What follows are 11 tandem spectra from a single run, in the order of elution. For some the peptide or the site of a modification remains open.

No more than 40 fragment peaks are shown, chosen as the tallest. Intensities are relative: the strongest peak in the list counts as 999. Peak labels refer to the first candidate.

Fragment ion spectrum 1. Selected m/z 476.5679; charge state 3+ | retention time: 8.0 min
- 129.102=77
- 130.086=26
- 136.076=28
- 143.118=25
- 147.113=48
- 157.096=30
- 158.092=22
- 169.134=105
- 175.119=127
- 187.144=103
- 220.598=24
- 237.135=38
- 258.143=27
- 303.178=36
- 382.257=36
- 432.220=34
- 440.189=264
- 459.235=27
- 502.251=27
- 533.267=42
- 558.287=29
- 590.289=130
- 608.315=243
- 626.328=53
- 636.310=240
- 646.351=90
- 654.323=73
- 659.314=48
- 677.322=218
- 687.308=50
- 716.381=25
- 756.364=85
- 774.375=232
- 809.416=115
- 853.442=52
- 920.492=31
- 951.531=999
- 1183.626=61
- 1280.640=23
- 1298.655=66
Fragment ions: y1-NH3 = 158.092; y1 = 175.119; b4-H2O++ = 220.598; y2 = 303.178; y3 = 432.220; b4-H2O = 440.189; y4 = 533.267; y5 = 590.289; a6 = 626.328; b6-H2O = 636.310; b6 = 654.323; y6-H2O = 659.314; y6 = 677.322; y7-H2O = 756.364; y7 = 774.375; y11 = 1183.626; y12-H2O = 1280.640; y12 = 1298.655
Call: EDGRPVPSGTQ[+0.9840]QR [90%]; or EDGRPVPSGTQQ[+0.9840]R [10%]
These differ only in where the modification sits.
Cleavages seen: 9 of 12 | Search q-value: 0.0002 | Order taken from the database: G3-V6

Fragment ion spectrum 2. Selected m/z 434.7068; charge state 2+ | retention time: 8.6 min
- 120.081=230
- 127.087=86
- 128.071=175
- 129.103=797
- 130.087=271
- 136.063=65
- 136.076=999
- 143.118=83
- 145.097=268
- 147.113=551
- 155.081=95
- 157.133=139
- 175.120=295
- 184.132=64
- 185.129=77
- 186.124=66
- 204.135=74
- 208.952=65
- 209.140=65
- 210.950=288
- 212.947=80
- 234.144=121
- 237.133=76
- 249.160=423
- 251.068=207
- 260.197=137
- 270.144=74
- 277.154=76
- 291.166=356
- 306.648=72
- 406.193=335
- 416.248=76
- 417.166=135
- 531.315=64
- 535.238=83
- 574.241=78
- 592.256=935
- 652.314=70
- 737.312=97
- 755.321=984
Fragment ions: y1-H2O = 129.103; y1-NH3 = 130.087; Imm-Y = 136.076; y1 = 147.113; y2 = 234.144; a2 = 249.160; b2 = 277.154; y3 = 291.166; y4 = 406.193; y5 = 535.238; y6-H2O = 574.241; y6 = 592.256; y7-H2O = 737.312; y7 = 755.321
Call: IYGEN[+0.9840]GSK [99%]
Cleavages seen: 7 of 7 | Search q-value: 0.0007 | Order taken from the database: none

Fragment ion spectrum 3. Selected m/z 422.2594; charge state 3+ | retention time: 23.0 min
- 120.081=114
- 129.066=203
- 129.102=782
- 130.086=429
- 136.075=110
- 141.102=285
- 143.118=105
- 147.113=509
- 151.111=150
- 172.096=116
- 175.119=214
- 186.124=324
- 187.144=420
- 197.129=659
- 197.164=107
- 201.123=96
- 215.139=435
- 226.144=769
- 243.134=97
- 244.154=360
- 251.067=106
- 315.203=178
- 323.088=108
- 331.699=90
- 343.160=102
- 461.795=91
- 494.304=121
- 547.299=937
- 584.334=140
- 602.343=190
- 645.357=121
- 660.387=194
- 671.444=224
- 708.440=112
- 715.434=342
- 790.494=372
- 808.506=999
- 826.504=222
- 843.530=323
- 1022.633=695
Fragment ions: y1-H2O = 129.102; y1-NH3 = 130.086; y1 = 147.113; y2-NH3 = 201.123; a2 = 215.139; b2 = 243.134; y3 = 315.203; y6 = 671.444; y7-H2O = 790.494; y7 = 808.506; y9 = 1022.633
Call: EITIHTK[+14.0157]LPAK [85%]; or something else [15%]
Cleavages seen: 5 of 10 | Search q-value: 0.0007 | Order taken from the database: E1-I2, T3-I4, T6-L8, P9-A10

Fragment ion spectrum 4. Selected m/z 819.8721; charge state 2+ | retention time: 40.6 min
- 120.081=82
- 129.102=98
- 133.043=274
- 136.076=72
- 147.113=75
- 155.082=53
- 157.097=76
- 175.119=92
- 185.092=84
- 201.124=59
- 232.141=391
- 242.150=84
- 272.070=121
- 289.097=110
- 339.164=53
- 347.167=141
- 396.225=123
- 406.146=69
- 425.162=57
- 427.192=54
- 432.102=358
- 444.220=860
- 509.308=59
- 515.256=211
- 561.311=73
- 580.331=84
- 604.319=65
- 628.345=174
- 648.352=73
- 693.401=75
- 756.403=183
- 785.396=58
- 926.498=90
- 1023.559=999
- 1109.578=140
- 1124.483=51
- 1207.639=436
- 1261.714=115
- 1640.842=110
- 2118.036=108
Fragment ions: a1 = 133.043; int PG = 155.082; int PS-CO = 157.097; y1 = 175.119; int PS = 185.092; y2 = 232.141; int LQ = 242.150; b2 = 272.070; int PSPG = 339.164; y3 = 347.167; int PGLQ = 396.225; y4-NH3 = 427.192; b3 = 432.102; y4 = 444.220; int PGLQL = 509.308; y5 = 515.256; y12++ = 604.319; y6 = 628.345; y7 = 756.403; y9 = 926.498; y10 = 1023.559; b10 = 1124.483; y12 = 1207.639
Call: C[+57.0215]Q[-17.0265]C[+57.0215]PSPGLQLAPDGR [90%]
Cleavages seen: 11 of 14 | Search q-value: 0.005 | Order taken from the database: C1-Q2, P4-S5, G7-L8

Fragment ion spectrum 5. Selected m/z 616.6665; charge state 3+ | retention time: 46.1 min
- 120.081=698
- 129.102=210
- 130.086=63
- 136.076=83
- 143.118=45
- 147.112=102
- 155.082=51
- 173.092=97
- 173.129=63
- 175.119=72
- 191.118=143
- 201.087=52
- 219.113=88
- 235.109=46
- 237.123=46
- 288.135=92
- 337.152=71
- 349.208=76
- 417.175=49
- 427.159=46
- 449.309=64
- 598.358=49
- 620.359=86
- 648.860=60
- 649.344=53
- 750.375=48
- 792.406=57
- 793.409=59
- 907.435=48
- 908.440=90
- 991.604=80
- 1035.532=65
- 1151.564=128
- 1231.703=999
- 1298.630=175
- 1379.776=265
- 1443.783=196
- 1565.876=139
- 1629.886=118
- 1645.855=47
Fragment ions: Imm-F = 120.081; y1 = 175.119; a2 = 191.118; b2 = 219.113; b3-H2O = 288.135; y11++ = 648.860; y8 = 991.604; y12-CH4SO = 1379.776; y12 = 1443.783; y14-CH4SO = 1565.876; y14 = 1629.886
Call: FASVFGTM[+15.9949]PLK[+14.0157]VVEHR [30%]; or FASVFGTM[+15.9949]PLKVVE[+14.0157]HR [5%]; or something else [65%]
These differ only in where the modification sits.

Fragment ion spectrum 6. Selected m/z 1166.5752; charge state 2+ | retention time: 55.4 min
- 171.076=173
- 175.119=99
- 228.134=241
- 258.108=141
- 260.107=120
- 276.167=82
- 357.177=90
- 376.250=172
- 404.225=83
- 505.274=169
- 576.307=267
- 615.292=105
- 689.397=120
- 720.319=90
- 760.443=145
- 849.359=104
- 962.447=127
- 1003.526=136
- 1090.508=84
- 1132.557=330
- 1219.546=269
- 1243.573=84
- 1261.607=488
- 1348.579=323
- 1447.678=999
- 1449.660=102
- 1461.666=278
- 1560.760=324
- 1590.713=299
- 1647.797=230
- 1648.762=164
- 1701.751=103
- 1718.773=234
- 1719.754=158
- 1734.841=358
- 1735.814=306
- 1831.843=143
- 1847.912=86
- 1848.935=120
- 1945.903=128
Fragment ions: y1 = 175.119; b2 = 228.134; int QE = 258.108; y2 = 276.167; b3 = 357.177; y3 = 404.225; y4 = 505.274; y5 = 576.307; y6 = 689.397; y9 = 1003.526; y10 = 1132.557; y11 = 1261.607; y12 = 1447.678; y13 = 1560.760; y14 = 1647.797; y15 = 1734.841; y16 = 1847.912
Call: VQEQLSSLWEENQ[+0.9840]ALATQTR [55%]; or VQEQLSSLWEEN[+0.9840]QALATQTR [45%]
These differ only in where the modification sits.

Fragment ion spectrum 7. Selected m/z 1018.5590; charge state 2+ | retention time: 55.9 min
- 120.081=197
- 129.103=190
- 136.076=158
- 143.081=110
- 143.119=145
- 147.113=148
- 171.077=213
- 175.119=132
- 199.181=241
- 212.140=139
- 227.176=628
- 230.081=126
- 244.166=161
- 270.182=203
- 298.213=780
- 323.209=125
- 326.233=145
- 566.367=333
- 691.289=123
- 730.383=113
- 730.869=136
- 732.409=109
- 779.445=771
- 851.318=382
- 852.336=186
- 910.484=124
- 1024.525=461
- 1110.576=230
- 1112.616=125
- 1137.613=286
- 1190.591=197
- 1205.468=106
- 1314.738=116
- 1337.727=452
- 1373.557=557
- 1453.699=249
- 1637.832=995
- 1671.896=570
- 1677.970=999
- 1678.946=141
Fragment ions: y1-H2O = 129.103; y1 = 147.113; a2 = 199.181; b2 = 227.176; b3 = 298.213; y7 = 779.445; y8 = 910.484; y9 = 1024.525; y10 = 1137.613; y12 = 1337.727; y15 = 1637.832
Call: ILAVN[+0.9840]GQSIINMPHADIVK as its M+2 isotope [85%]; or ILAVNGQ[+0.9840]SIINMPHADIVK as its M+2 isotope [5%]
Cleavages seen: 9 of 18 | Order taken from the database: N5-Q7, S8-I9, P13-V18

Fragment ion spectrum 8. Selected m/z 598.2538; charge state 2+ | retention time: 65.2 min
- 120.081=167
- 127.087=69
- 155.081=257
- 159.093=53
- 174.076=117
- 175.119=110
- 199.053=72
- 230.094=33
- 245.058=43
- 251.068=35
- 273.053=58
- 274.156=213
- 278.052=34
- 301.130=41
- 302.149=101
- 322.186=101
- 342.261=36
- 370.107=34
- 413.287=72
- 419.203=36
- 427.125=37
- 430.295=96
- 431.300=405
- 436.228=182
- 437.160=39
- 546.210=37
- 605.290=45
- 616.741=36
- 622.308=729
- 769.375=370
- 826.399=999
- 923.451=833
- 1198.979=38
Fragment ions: Imm-F = 120.081; int PG-CO = 127.087; int PG = 155.081; Imm-W = 159.093; y1 = 175.119; a2 = 245.058; b2 = 273.053; int WN = 301.130; int PGF = 302.149; y2 = 322.186; b3 = 370.107; y3-NH3 = 419.203; b4 = 427.125; y3 = 436.228; y4 = 622.308; y5 = 769.375; y6 = 826.399; y7 = 923.451
Call: C[+39.9949]EPGFWNFR [75%]; or something else [25%]

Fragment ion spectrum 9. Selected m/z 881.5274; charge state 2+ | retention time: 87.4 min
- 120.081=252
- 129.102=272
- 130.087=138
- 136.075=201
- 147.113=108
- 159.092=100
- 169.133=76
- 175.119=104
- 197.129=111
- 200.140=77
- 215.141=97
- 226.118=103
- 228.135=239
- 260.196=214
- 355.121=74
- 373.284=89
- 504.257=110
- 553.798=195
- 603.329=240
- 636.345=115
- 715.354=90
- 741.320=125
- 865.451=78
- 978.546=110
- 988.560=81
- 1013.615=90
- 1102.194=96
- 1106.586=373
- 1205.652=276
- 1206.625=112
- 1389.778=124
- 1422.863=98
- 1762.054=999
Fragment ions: a1 = 129.102; y1-NH3 = 130.087; y1 = 147.113; int LT-H2O = 197.129; a2 = 200.140; int LT = 215.141; b2 = 228.135; y2 = 260.196; y3 = 373.284; b9++ = 504.257; b10++ = 553.798; b11++ = 603.329; b6 = 636.345; y9 = 1013.615; b10 = 1106.586; b11 = 1205.652; b13 = 1389.778; p = 1762.054
Call: K[+27.9949]ALTGHLEEVVLALLK [75%]; or KALT[+27.9949]GHLEEVVLALLK [10%]; or something else [15%]
These differ only in where the modification sits.

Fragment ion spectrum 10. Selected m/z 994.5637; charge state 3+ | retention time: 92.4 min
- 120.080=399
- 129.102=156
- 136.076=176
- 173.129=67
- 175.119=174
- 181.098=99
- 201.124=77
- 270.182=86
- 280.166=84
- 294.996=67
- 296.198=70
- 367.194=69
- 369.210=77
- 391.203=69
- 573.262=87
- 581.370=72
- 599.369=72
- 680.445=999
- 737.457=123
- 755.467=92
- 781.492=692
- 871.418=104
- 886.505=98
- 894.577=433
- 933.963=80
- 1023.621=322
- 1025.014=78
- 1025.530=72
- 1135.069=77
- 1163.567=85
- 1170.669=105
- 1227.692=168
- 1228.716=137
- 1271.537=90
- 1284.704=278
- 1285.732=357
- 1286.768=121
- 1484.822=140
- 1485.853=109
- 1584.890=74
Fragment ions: Imm-F = 120.080; a2 = 173.129; y1 = 175.119; b2 = 201.124; int LK[+27.9949] = 270.182; b3-H2O = 296.198; b6-H2O = 581.370; b6 = 599.369; y6 = 680.445; b7-H2O = 737.457; b7 = 755.467; y7 = 781.492; b8 = 886.505; y8 = 894.577; y9 = 1023.621; y10 = 1170.669; y11 = 1227.692; y14 = 1484.822; b15 = 1584.890
Call: VTLATLK[+27.9949]MSVQPTVSLGGFEITPPVVLR [40%]; or something else [60%]

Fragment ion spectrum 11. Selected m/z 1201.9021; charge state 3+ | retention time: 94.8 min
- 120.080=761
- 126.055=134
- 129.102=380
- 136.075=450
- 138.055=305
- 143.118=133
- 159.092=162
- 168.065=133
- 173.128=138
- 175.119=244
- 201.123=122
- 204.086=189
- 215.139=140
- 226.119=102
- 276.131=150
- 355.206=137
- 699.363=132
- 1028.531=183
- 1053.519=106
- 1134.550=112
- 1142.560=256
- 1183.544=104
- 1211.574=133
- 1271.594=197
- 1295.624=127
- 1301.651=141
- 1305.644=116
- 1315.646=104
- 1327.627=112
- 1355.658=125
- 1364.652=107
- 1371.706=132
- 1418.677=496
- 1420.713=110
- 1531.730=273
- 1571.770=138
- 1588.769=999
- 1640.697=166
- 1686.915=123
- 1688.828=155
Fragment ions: Imm-F = 120.080; y1-H2O = 129.102; Imm-Y = 136.075; y2-NH3 = 201.123; b2 = 276.131; y3 = 355.206; y6 = 699.363; y10 = 1142.560; y11 = 1271.594; y12 = 1418.677; y13 = 1531.730; y14-NH3 = 1571.770; y14 = 1588.769
Call: FQSSAVM[+15.9949]ALQEAC[+57.0215]EAYLVGLFEDTNLC[+57.0215]AIHAK as its M+1 isotope [60%]; or FQSSAVM[+15.9949]ALQ[+0.9840]EAC[+57.0215]EAYLVGLFEDTNLC[+57.0215]AIHAK [20%]; or something else [20%]

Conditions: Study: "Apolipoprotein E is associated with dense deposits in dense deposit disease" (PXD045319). Source species: Homo sapiens. The study compares the glomerular proteome of two forms of C3 glomerulopathy, dense deposit disease and C3 glomerulonephritis, to explain why deposits appear dense only in dense deposit disease. Glomeruli were laser-microdissected from kidney biopsies of patient cases and controls and analysed by label-free LC-MS/MS. Conditions of this sample: material: laser-microdissected glomeruli (FFPE kidney biopsy). The protein sample was treated with trypsin for digestion.